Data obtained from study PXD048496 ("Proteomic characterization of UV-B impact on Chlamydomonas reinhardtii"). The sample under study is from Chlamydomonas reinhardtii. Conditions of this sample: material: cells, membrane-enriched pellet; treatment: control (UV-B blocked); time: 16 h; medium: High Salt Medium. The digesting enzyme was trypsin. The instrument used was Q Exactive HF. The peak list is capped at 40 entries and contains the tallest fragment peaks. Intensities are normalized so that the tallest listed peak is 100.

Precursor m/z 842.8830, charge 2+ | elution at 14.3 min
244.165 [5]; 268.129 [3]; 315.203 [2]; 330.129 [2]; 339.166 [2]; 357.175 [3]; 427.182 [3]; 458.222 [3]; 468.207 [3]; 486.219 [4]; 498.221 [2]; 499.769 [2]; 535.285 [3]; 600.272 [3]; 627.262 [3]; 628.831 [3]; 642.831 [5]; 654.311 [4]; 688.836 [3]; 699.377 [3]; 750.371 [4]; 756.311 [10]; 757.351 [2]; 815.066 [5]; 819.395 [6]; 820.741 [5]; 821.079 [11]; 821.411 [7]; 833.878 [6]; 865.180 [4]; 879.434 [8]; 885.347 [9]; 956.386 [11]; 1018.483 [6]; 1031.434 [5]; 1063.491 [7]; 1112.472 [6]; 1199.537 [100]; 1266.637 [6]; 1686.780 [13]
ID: [Formyl]-KAEEPAEEAEEEAPK - outside chance / K[Formyl]AEEPAEEAEEEAPK - outside chance
The fragments leave the site open.
Fragment matches for the first candidate: 244.165 y2 | 315.203 y3 | 330.129 int. AEE | 339.166 b3-H2O | 357.175 b3 | 427.182 int. AEEP | 458.222 a4 | 468.207 b4-H2O | 486.219 b4 | 498.221 int. PAEEA | 600.272 y11++ | 627.262 int. PAEEAE | 654.311 b6 | 756.311 y14-NH3++ | 833.878 p-H2O++ | 1112.472 b10 | 1199.537 y11